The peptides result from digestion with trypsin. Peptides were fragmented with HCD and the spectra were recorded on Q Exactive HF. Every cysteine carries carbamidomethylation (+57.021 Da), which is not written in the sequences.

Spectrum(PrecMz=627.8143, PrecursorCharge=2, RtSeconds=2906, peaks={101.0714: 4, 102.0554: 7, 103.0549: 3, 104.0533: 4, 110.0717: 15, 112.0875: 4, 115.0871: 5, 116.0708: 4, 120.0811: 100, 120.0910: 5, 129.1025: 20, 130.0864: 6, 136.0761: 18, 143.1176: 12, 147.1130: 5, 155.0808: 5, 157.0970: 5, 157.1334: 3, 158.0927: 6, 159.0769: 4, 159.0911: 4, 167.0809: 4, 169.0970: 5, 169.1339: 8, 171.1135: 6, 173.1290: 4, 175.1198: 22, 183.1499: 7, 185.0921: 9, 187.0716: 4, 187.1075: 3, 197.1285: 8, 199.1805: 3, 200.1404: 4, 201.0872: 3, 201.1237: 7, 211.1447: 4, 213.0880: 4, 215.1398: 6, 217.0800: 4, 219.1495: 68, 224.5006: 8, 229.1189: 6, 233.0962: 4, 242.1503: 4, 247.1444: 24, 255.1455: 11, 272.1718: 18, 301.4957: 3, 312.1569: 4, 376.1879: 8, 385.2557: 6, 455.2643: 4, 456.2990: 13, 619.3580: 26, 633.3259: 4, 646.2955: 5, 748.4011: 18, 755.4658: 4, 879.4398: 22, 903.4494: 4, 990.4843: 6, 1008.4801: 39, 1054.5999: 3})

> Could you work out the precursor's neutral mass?
In daltons, 1253.614, from (m/z − 1.00728) × 2.

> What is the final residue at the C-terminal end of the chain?
R, that is, arginine.

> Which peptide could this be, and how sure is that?
FVEMEYALPR
Confidence: 0.99
Other contenders: none

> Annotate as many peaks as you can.
immonium F = 120.08, a(2) = 219.15, y(8) = 1008.48, y(5) = 619.36, b(2) = 247.14, y(7) = 879.44, y(1) = 175.12, y(2) = 272.17, immonium Y = 136.08, y(6) = 748.40, y(4) = 456.30, y(2)-NH3 = 255.15, b(3) = 376.19, immonium E = 102.06, int. LP-CO = 183.15, int. VE-CO = 201.12, y(3) = 385.26, int. VE = 229.12, y(8)-H2O = 990.48, y(1)-NH3 = 158.09, int. LP = 211.14, immonium M = 104.05, immonium R-NH3 = 112.09